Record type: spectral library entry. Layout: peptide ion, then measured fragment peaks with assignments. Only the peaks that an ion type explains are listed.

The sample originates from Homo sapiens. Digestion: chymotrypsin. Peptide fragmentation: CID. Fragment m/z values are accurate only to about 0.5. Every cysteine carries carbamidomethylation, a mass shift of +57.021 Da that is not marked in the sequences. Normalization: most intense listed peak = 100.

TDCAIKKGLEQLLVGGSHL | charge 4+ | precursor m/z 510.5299
285.27 20 y6++
345.19 2 b6++
413.23 10 y4+
453.49 14 b12+++ or y9-H2O++
470.21 52 y5+
471.24 11 y5+ iso1
491.17 90 b13+++
524.12 19 b14+++
543.20 11 b5-H2O+ or b15+++
569.29 37 y6+
570.30 14 y6+ iso1
622.94 4 b11++
679.62 61 b12++
682.33 4 y7+
736.10 100 b13++
785.68 10 b14++
ID confidence: confident, 99%